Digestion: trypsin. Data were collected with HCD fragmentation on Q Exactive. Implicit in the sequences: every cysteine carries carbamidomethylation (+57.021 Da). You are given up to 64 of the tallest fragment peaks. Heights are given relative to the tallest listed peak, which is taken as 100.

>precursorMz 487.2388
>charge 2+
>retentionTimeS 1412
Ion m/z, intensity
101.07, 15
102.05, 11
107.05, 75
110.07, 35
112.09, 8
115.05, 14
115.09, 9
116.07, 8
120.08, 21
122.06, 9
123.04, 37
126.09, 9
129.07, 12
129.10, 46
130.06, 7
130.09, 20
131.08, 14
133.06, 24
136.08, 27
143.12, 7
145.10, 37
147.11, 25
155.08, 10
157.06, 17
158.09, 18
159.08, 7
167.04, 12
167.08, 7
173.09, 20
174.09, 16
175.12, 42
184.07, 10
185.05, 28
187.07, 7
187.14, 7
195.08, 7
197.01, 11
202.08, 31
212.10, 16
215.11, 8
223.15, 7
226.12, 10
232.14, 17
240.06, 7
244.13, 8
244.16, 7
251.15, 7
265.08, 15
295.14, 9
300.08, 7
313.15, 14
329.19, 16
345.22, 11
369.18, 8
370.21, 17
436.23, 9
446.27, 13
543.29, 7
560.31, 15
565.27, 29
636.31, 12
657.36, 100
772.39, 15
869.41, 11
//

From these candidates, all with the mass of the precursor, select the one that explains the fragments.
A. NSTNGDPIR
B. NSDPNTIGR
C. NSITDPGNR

The peptide is NSDPNTIGR (B). Matched b and y ions per candidate: 3 for A, 9 for B and 3 for C.

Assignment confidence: confident
Assignments: y1 +R = 175.12, y2 +G = 232.14, y3 +I = 345.22, y4 +T = 446.27, y5 +N = 560.31, y6 +P = 657.36, y6^2 = 329.19, y7 +D = 772.39, b2 +NS = 202.08, y1-NH3 = 158.09, y2-NH3 = 215.11, y5-NH3 = 543.29, b2-H2O = 184.07, b2-NH3 = 185.05, b3-NH3 = 300.08, a2 = 174.09, int(PNT-H2O) = 295.14, int(PNT) = 313.15, imm R-NH3 = 112.09